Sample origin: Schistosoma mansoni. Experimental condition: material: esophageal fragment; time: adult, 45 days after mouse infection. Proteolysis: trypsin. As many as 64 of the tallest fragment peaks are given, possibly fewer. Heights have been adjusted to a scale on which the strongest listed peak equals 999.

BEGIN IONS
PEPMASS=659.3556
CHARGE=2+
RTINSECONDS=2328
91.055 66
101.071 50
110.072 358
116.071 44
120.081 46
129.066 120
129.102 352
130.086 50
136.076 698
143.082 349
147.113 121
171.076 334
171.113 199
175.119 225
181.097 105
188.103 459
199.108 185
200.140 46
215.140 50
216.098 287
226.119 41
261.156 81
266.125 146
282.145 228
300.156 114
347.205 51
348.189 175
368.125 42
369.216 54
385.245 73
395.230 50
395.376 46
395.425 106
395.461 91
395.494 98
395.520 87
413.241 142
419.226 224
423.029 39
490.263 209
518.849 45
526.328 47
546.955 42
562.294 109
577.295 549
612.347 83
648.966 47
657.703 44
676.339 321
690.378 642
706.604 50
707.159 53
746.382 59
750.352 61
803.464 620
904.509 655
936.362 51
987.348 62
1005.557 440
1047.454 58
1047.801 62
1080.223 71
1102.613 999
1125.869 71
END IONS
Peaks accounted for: y1 +K = 147.113, y2 +N = 261.156, y3 +S = 348.189, y4 +A = 419.226, y5 +A = 490.263, y6 +S = 577.295, y7 +L = 690.378, y8 +L = 803.464, y9 +T = 904.509, y10 +T = 1005.557, y11 +P = 1102.613, b2 +NT = 216.098, y1-18 = 129.102, y1-17 = 130.086, a2 = 188.103, internal-AA = 143.082, internal-TP-28 = 171.113, internal-TP-18 = 181.097, internal-TP = 199.108, internal-TL = 215.140, internal-TPT-18 = 282.145, internal-TPT = 300.156, internal-LLSA = 385.245, internal-PTTL = 413.241, internal-PTTLL = 526.328
Match: NTPTTLLSAASNK (almost certain, 99%)
Mods: none | Formula: C55H96N16O21 | Matched intensity: 64% | Bond coverage: 11 of 12 | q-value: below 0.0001 | Organism: Schistosoma mansoni | Measured neutral mass: 1316.697 Da | Order not shown by the fragments: N1-T2